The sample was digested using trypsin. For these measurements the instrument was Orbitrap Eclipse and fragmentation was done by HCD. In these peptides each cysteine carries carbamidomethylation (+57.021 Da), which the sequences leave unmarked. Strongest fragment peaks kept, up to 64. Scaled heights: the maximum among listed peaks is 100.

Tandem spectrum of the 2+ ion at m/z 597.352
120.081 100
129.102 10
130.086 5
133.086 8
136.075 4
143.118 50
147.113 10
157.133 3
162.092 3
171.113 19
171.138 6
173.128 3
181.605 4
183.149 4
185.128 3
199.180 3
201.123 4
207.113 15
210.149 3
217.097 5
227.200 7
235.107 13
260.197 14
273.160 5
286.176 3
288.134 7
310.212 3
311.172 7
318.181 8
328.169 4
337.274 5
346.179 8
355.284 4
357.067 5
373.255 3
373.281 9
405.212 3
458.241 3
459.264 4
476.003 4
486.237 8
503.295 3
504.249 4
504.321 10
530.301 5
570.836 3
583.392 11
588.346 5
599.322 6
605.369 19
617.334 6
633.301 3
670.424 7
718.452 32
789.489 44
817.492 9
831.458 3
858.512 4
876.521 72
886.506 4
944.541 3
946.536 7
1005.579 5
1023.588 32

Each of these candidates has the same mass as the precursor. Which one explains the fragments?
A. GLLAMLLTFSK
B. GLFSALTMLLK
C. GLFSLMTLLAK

It is B, GLFSALTMLLK.

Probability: 99%
Fragment ions:
120.081	immonium F
129.102	y(1)-H2O
130.086	y(1)-NH3
143.118	a(2)
147.113	y(1)
157.133	internal AL-CO
171.113	b(2)
185.128	internal AL
207.113	internal FS-CO
217.097	internal FS-H2O
235.107	internal FS
260.197	y(2)
286.176	internal ALT
318.181	b(3)
328.169	internal LTM-H2O
346.179	internal LTM
373.281	y(3)
405.212	b(4)
458.241	b(5)-H2O
459.264	internal LTML
503.295	y(9)-H2O^2+
504.321	y(4)
588.346	prec-H2O^2+
605.369	y(5)
718.452	y(6)
789.489	y(7)
858.512	y(8)-H2O
876.521	y(8)
1005.579	y(9)-H2O
1023.588	y(9)